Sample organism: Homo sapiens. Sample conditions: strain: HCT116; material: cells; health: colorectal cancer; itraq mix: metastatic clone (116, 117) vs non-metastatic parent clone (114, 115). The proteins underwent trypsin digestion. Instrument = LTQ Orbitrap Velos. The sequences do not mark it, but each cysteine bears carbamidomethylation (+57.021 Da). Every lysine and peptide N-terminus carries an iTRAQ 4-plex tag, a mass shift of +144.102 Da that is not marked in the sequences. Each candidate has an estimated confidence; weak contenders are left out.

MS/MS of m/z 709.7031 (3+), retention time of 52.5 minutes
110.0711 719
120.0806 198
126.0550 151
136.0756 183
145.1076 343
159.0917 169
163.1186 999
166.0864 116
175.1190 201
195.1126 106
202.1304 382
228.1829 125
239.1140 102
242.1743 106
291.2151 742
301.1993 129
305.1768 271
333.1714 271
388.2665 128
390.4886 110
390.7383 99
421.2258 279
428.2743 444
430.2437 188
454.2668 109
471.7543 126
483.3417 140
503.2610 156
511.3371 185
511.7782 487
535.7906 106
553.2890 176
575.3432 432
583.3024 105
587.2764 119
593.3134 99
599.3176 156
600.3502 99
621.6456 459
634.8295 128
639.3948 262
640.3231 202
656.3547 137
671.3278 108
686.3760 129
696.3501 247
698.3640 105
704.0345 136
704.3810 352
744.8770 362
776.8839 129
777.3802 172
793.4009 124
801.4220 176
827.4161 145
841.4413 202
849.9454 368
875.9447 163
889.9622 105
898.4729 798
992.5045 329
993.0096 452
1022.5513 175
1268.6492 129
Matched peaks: 291.2151 [y(1)]; 110.0711 [imm(H)]; 511.7782 [b(7)^2+]; 428.2743 [y(2)]; 575.3432 [y(3)]; 704.3810 [y(4)]; 145.1076 [intact tag]; 421.2258 [y(5)^2+]; 841.4413 [y(5)]; 120.0806 [imm(F)]; 136.0756 [imm(Y)]; 553.2890 [b(3)]; 1022.5513 [b(7)]; 777.3802 [b(11)^2+ M+1]; 503.2610 [b(7)-17^2+]; 704.0345 [precursor-17^3+]; 776.8839 [b(11)^2+]; 686.3760 [y(4)-18]; 1268.6492 [b(9)-18]; 634.8295 [b(9)-18^2+]; 471.7543 [y(6)^2+]; 454.2668 [b(6)^2+]; 593.3134 [b(8)^2+]
Proposed sequence: HRDILQDYTHEFHK
Chance of being right: 99%
PTMs: only the fixed ones
Precursor mass error: -1.2 ppm
Backbone bonds with an ion: 9 of 13
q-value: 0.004
Protein match: Golgi SNAP receptor complex member 1 (GOSR1, O95249)
Location: 111-124
Protein's organism: Homo sapiens
Residues the ladder does not order: H1-D3, I4-Q6